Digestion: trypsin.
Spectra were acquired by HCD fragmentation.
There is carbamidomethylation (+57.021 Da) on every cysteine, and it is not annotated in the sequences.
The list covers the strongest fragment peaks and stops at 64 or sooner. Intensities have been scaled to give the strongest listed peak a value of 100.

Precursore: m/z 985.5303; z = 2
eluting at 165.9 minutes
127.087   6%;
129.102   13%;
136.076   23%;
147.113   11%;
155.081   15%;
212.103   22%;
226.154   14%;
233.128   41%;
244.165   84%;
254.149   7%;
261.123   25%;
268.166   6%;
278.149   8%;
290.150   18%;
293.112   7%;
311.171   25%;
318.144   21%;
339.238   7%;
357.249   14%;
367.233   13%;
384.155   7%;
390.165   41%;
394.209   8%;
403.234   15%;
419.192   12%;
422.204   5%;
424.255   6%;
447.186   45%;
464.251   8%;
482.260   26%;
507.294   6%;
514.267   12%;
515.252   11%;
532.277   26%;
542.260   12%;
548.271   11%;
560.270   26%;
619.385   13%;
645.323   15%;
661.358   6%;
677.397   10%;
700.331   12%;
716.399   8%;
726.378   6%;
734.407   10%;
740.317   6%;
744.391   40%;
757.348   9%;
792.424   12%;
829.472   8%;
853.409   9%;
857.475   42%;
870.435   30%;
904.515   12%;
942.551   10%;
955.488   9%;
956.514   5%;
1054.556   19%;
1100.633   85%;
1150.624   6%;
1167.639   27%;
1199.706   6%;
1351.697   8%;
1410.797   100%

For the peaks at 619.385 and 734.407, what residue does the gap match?
Spacing 115.022 -> aspartate (D), residue mass 115.027.

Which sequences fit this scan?
IGPYQ[+0.9840]PNVPVGIDYVIPK
Chance of being right: 99%

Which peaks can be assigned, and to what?
y1-H2O = 129.102 | immonium Y = 136.076 | y1 = 147.113 | y2-H2O = 226.154 | y2 = 244.165 | internal PVG = 254.149 | b3 = 268.166 | internal PNV = 311.171 | internal GPY = 318.144 | y3-H2O = 339.238 | y3 = 357.249 | internal PVGI = 367.233 | internal PYQ[+0.9840] = 390.165 | internal GPYQ[+0.9840] = 447.186 | internal PVGID = 482.260 | internal PNVPV = 507.294 | a5 = 532.277 | b5-H2O = 542.260 | b5 = 560.270 | y5 = 619.385 | internal PVGIDY = 645.323 | internal PYQ[+0.9840]PNV = 700.331 | y6-H2O = 716.399 | y6 = 734.407 | b8-NH3 = 853.409 | b8 = 870.435 | y8 = 904.515 | y10 = 1100.633 | y11 = 1199.706 | b13 = 1351.697 | y13 = 1410.797

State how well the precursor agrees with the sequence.
The calculated value is m/z 985.5353, and the resulting error is -5.1 ppm.

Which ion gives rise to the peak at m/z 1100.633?
Identity of m/z 1100.633: y10 - the last 10 residues (PVGIDYVIPK), charge 1+.